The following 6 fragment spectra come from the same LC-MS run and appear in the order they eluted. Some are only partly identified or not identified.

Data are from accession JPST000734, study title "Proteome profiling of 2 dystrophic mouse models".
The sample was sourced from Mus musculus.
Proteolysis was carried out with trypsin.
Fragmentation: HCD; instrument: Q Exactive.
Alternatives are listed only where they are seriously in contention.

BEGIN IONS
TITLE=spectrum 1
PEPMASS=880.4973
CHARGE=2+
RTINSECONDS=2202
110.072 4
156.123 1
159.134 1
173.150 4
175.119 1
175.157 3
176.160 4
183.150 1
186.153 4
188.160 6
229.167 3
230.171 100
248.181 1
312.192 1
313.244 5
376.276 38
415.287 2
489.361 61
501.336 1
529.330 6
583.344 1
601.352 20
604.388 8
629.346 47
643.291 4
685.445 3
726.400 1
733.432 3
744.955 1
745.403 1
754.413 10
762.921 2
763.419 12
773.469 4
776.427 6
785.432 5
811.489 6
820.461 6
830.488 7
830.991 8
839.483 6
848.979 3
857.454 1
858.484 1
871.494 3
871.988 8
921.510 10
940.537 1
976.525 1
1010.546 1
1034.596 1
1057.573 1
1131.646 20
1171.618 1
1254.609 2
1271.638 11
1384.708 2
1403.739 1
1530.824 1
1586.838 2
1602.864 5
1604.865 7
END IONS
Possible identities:
* [+229.1629]-NGK[+100.0160]PITSEDIK[+229.1629], 85%
* anything else, 15%
PTMs: a TMT 6/10/11-plex tag on the N-terminus, succinylation on K3 and a TMT 6/10/11-plex tag on K11 | Source protein: ATP-dependent 6-phosphofructokinase, muscle type (Pfkm, P47857)
Interpreted peaks: 230.171 whole tag, 489.361 y2+, 629.346 b3+, 376.276 y1+, 1131.646 y8+, 601.352 a3+, 1271.638 b9+, 921.510 y6+, 604.388 y3+, 871.988 p-NH3++, 839.483 b5+, 811.489 a5+, 820.461 y5+, 643.291 internal-PITSED, 871.494 p-H2O++, 733.432 y4+, 1254.609 b9-NH3+, 1384.708 b10+, 726.400 b4+, 312.192 internal-PIT, 940.537 b6+, 1034.596 y7+, 1010.546 b7-NH3+

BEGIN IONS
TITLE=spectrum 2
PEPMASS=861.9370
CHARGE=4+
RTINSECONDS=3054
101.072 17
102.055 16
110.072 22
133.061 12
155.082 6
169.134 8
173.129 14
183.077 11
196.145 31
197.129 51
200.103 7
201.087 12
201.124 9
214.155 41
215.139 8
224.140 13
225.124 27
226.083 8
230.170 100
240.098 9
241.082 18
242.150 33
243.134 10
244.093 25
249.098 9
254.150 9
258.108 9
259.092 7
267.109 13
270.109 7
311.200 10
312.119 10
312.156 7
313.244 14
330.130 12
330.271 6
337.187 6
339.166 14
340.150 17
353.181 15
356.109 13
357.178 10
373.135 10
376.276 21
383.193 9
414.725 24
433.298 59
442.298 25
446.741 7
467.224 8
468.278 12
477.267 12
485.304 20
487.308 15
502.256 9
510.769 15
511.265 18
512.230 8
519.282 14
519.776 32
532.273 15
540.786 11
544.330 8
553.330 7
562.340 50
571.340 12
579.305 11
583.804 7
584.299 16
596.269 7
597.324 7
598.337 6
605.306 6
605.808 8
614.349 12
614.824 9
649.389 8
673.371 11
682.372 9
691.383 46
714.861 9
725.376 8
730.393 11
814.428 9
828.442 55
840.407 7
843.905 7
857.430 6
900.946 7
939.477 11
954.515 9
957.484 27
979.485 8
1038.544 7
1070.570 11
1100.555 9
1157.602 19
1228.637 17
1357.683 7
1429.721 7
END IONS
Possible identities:
* [+229.1629]-EQEK[+229.1629]C[+57.0215]ELQAALEEAEASLEHEEGK[+229.1629], 45%
* [+229.1629]-EQEK[+229.1629]C[+57.0215]EIQAALEEAEASLEHEEGK[+229.1629], 45%
Interpreted peaks (top candidate): 230.170 whole tag, 433.298 y2+, 828.442 y5+, 562.340 y3+, 691.383 y4+, 957.484 y6+, 414.725 y5++, 110.072 imm H, 376.276 y1+, 1157.602 y8+, 101.072 imm Q, 1228.637 y9+, 102.055 imm E, 330.130 internal-EEA, 579.305 y8++, 1070.570 y7+, 673.371 y4-H2O+, 939.477 y6-H2O+, 312.119 internal-EEA-H2O, 814.428 b10-H2O++, 1100.555 b15-NH3++, 714.861 y11++, 614.824 y9++, 467.224 internal-SLEH, 544.330 y3-H2O+, 843.905 y13++, 1357.683 y10+, 337.187 y4-H2O++

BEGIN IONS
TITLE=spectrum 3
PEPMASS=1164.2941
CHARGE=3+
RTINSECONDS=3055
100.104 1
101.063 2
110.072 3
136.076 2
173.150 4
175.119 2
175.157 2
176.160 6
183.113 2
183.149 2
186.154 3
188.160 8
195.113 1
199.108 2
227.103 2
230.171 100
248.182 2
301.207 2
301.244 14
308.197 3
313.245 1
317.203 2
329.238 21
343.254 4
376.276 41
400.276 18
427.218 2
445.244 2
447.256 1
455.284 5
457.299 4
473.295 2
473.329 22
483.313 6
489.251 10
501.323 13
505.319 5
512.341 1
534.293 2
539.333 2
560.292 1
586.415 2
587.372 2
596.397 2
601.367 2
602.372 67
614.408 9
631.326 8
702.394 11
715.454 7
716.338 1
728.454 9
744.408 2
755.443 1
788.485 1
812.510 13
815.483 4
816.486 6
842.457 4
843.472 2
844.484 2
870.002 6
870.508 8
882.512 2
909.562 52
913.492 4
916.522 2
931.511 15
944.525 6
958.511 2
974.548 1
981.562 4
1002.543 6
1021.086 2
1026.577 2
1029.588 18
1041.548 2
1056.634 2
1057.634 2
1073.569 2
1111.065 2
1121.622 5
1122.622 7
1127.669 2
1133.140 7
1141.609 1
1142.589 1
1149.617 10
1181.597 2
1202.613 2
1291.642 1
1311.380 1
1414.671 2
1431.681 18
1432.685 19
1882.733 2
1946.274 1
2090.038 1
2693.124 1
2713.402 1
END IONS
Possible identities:
* [+229.1629]-VATLNSEEENDPPTYK[+229.1629]DAFPPLPEK[+229.1629] selected as M+2, 99%
PTMs: a TMT 6/10/11-plex tag on the N-terminus, a TMT 6/10/11-plex tag on K16 and a TMT 6/10/11-plex tag on K25 | Source protein: Vigilin (Hdlbp, Q8VDJ3)
Interpreted peaks: 230.171 whole tag, 602.372 y3+, 909.562 y6+, 376.276 y1+, 473.329 a3+, 329.238 b1+, 1432.685 b11+ M+1, 1431.681 b11+, 400.276 b2+, 1029.588 y14++, 931.511 internal-PPTYK[+229.1629]D, 301.244 a1+, 501.323 b3+, 812.510 y5+, 614.408 b4+, 728.454 b5+, 715.454 y4+, 944.525 b7+, 816.486 internal-PPTYK[+229.1629], 483.313 b3-H2O+, 455.284 y6++, 505.319 y2+, 815.483 b6+, 308.197 internal-PPL, 534.293 internal-PPLPE, 1202.613 b9+, 596.397 b4-H2O+, 586.415 a4+, 473.295 internal-K[+229.1629]D, 1073.569 b8+, 1127.669 y8+, 227.103 internal-PE, 136.076 imm Y, 1057.634 y7+ M+1, 1181.597 b17++, 199.108 internal-PT, 1056.634 y7+, 195.113 internal-PP

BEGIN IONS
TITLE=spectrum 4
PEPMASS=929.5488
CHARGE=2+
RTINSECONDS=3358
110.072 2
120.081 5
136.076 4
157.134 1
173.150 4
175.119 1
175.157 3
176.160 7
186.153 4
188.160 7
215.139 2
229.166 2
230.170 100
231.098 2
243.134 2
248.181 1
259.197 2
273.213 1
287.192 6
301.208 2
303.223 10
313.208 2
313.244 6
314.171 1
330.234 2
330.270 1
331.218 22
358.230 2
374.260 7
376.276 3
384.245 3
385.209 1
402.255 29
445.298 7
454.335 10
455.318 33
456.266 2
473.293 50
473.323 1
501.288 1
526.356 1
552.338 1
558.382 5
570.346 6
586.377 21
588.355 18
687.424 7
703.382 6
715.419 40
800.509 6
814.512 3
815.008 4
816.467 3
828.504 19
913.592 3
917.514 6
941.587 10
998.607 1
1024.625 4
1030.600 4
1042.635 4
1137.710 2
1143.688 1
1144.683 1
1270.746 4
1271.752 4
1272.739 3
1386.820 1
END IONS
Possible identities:
* [+229.1629]-TAAIEIITLDK[+229.1629]PD, 99%
PTMs: a TMT 6/10/11-plex tag on the N-terminus and a TMT 6/10/11-plex tag on K11 | Peptide ends: one end was not made by the enzyme
Interpreted peaks: 230.170 whole tag, 473.293 b3+, 715.419 b5+, 455.318 internal-K[+229.1629]P, 402.255 b2+, 331.218 b1+, 586.377 b4+, 828.504 b6+, 588.355 y3+, 941.587 b7+, 303.223 a1+, 445.298 a3+, 374.260 a2+, 687.424 a5+, 800.509 a6+, 917.514 y6+, 570.346 y3-H2O+, 703.382 y4+, 558.382 a4+, 1271.752 b10+ M+1, 1042.635 b8+, 1270.746 b10+, 1024.625 b8-H2O+, 815.008 b11++ M+1, 1030.600 y7+, 816.467 y5+, 384.245 b2-H2O+, 814.512 b11++, 913.592 a7+, 243.134 internal-IE, 231.098 y2+, 215.139 internal-IT, 1137.710 b9-H2O+, 1144.683 y8+ M+1, 385.209 internal-AAIE, 1143.688 y8+, 314.171 internal-AIE

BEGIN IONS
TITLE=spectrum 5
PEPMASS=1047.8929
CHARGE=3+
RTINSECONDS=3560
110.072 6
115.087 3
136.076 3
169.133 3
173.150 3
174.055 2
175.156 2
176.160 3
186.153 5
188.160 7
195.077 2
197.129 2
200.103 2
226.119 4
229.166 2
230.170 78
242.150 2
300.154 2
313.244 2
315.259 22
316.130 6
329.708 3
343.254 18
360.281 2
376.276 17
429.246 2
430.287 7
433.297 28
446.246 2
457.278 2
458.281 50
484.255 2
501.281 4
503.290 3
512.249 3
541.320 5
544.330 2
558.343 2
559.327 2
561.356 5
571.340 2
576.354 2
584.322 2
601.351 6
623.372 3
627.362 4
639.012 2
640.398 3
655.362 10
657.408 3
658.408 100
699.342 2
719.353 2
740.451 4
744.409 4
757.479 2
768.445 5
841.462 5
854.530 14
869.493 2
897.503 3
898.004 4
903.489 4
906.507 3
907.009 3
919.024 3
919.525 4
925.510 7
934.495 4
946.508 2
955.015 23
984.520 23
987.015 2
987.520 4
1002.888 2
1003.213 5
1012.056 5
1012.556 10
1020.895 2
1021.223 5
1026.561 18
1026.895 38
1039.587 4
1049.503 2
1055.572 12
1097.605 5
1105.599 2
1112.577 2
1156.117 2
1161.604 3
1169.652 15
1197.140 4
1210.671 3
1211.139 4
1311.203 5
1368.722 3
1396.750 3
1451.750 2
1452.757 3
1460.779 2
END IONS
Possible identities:
* [+229.1629]-IDM[+15.9949]NLTDLLGELQRDPW[+31.9898]PVPQGK[+229.1629], 90%
PTMs: a TMT 6/10/11-plex tag on the N-terminus, oxidation on M3, dioxidation on W17 and a TMT 6/10/11-plex tag on K23 | Source protein: Protein transport protein Sec23A (Sec23a, Q01405)
Interpreted peaks: 658.408 y4+, 230.170 whole tag, 458.281 b2+, 1026.895 p-CH4SO+++ M+1, 433.297 y2+, 984.520 b7-CH4SO+, 315.259 a1+, 1026.561 p-CH4SO+++, 343.254 b1+, 376.276 y1+, 1169.652 y8+, 854.530 y6+, 1055.572 y7-NH3+, 655.362 b4-CH4SO+, 430.287 a2+, 316.130 internal-PW[+31.9898], 841.462 y12++, 768.445 b5-CH4SO+, 561.356 y3+, 541.320 b3-CH4SO+, 1097.605 b8-CH4SO+, 934.495 y14++, 987.520 b15++ M+1, 740.451 y5-NH3+, 226.119 internal-PQ, 1396.750 b11-CH4SO+, 640.398 y4-H2O+, 329.708 y4++, 1161.604 b8+, 169.133 internal-PV-CO, 512.249 internal-PW[+31.9898]PV, 197.129 internal-PV, 719.353 b4+, 757.479 y5+, 987.015 b15++, 544.330 y3-NH3+, 869.493 b6-CH4SO+, 300.154 internal-LGE, 242.150 internal-LQ

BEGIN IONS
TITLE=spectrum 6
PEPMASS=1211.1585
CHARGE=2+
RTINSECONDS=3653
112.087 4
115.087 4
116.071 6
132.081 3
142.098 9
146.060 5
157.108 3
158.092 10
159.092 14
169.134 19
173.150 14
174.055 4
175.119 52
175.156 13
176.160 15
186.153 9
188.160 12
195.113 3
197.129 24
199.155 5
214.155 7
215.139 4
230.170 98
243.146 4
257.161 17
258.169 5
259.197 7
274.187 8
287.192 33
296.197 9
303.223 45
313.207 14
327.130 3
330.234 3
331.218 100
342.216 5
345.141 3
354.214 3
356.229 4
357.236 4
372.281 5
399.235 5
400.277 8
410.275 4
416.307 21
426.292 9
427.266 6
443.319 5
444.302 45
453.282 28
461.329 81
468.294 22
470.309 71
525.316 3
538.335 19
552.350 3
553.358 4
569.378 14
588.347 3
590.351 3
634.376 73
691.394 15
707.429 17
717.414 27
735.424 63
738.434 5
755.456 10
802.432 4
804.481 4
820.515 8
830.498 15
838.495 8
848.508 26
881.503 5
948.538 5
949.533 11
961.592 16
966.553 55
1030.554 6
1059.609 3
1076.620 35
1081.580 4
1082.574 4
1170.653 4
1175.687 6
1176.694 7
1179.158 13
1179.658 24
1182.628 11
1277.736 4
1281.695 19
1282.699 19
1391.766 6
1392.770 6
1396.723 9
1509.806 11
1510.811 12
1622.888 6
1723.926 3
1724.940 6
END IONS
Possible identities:
* [+229.1629]-TLW[+3.9949]TILDVTDQM[+15.9949]WVPVVR, 90%
PTMs: a TMT 6/10/11-plex tag on the N-terminus, oxidation to kynurenine on W3 and oxidation on M12 | Source protein: Phosphoglycerate mutase 2 (Pgam2, O70250)
Interpreted peaks: 331.218 b1+, 230.170 whole tag, 634.376 b3+, 470.309 y4+, 735.424 b4+, 966.553 y8-CH4SO+, 175.119 y1+, 444.302 b2+, 303.223 a1+, 1076.620 b7+, 453.282 y4-NH3+, 717.414 b4-H2O+, 848.508 b5+, 1179.658 p-CH4SO++ M+1, 197.129 internal-VP, 416.307 a2+, 169.134 internal-VP-CO, 1282.699 y11-CH4SO+ M+1, 1281.695 y11-CH4SO+, 257.161 y2-NH3+, 707.429 a4+, 961.592 b6+, 830.498 b5-H2O+, 159.092 imm W, 569.378 y5+, 1179.158 p-CH4SO++, 1510.811 y13-CH4SO+ M+1, 1509.806 y13-CH4SO+, 1182.628 y10-CH4SO+, 158.092 y1-NH3+, 755.456 y6+, 1396.723 y12-CH4SO+, 296.197 internal-VPV, 426.292 b2-H2O+, 820.515 a5+, 274.187 y2+, 838.495 y7-CH4SO+, 1176.694 b8+ M+1, 1175.687 b8+, 1030.554 y8+, 1392.770 b10+ M+1, 1622.888 y14-CH4SO+, 1391.766 b10+, 738.434 y6-NH3+, 1081.580 y9-CH4SO+, 112.087 imm R-NH3, 215.139 internal-TI, 356.229 y3-NH3+, 345.141 internal-TDQ, 157.108 y1-H2O+, 552.350 y5-NH3+, 327.130 internal-TDQ-H2O